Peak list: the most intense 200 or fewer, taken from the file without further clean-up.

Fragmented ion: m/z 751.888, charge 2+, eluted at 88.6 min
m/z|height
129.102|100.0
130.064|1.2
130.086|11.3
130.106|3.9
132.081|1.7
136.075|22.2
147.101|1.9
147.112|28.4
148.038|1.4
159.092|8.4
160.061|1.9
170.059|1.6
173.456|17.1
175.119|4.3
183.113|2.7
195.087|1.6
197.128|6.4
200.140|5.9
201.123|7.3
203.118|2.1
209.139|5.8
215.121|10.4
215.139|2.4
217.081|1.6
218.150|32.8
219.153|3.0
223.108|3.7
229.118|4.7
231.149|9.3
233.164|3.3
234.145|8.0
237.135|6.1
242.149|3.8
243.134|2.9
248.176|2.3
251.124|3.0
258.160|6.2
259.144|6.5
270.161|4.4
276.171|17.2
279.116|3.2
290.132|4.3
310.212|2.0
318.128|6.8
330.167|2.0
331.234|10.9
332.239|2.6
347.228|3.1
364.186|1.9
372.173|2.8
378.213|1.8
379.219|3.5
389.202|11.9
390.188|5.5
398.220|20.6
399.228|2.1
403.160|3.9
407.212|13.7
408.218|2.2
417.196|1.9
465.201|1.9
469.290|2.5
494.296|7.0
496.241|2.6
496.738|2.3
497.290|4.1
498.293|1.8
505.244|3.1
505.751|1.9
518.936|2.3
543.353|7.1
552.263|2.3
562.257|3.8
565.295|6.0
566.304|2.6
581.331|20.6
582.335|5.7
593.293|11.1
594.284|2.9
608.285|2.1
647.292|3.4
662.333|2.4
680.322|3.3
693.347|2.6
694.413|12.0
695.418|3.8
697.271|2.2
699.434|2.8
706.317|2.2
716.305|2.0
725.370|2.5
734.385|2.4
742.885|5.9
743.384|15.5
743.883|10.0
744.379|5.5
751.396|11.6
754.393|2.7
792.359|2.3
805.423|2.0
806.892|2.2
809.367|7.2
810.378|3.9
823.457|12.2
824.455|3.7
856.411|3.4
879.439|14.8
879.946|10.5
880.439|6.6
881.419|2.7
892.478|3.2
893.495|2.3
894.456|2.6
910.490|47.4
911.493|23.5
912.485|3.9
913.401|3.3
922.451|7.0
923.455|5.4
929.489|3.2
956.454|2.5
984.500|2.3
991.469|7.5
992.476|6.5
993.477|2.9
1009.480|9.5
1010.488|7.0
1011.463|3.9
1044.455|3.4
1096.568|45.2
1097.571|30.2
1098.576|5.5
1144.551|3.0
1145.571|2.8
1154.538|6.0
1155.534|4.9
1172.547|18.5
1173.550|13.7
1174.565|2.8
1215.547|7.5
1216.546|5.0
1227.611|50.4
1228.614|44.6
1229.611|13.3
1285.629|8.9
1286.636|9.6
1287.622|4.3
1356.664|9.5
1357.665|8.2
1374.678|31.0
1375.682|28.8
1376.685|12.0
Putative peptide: KFMWSEISYLAK
Assignment confidence: 99%
Mods: none
Monoisotopic mass: 1501.7639 Da
Taxon: Mus musculus
Order not shown by the fragments: none
Fragment matches:
  147.112 y1 +K
  218.150 y2 +A
  331.234 y3 +L
  494.296 y4 +Y
  581.331 y5 +S
  694.413 y6 +I
  823.457 y7 +E
  910.490 y8 +S
  1096.568 y9 +W
  1227.611 y10 +M
  1374.678 y11 +F
  276.171 b2 +KF
  407.212 b3 +M
  593.293 b4 +W
  680.322 b5 +S
  809.367 b6 +E
  922.451 b7 +I
  1009.480 b8 +S
  505.244 b8²⁺
  1172.547 b9 +Y
  1285.629 b10 +L
  1356.664 b11 +A
  129.102 y1-H2O
  130.086 y1-NH3
  200.140 y2-H2O
  201.123 y2-NH3
  892.478 y8-H2O
  258.160 b2-H2O
  259.144 b2-NH3
  389.202 b3-H2O
  390.188 b3-NH3
  991.469 b8-H2O
  496.241 b8-H2O²⁺
  1154.538 b9-H2O
  248.176 a2
  379.219 a3
  565.295 a4
  894.456 a7
  1144.551 a9
  742.885 precursor-H2O²⁺
  743.384 precursor-NH3²⁺
  215.139 int EI-CO
  217.081 int SE
  243.134 int EI
  251.124 int FM-CO
  279.116 int FM
  290.132 int MW-CO
  318.128 int MW
  330.167 int SEI
  364.186 int ISY
  403.160 int WSE
  417.196 int SEIS
  465.201 int FMW
  136.075 imm. Y
  159.092 imm. W
  130.106 y1-H2O+i
  219.153 y2+i
  332.239 y3+i
  408.218 b3+i
  496.738 b8-H2O²⁺+i
  505.751 b8²⁺+i
  566.304 a4+i
  582.335 y5+i
  695.418 y6+i
  743.883 precursor-NH3²⁺+i
  744.379 precursor-NH3²⁺+2i
  810.378 b6+i
  824.455 y7+i
  893.495 y8-H2O+i
  911.493 y8+i
  912.485 y8+2i
  923.455 b7+i
  992.476 b8-H2O+i
  993.477 b8-H2O+2i
  1010.488 b8+i
  1097.571 y9+i
  1098.576 y9+2i
  1145.571 a9+i
  1155.534 b9-H2O+i
  1173.550 b9+i
  1174.565 b9+2i
  1228.614 y10+i
  1229.611 y10+2i
  1286.636 b10+i
  1287.622 b10+2i
  1357.665 b11+i
  1375.682 y11+i
  1376.685 y11+2i

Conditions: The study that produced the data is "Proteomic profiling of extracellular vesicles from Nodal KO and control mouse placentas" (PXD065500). Sample source (organism): Mus musculus. Recorded for this sample: material: placental extracellular vesicles; time: embryonic day 10.5; extract: size exclusion chromatography EVs, gel band. Peptides were produced with trypsin as the protease. The experiment used Orbitrap Fusion as its mass spectrometer.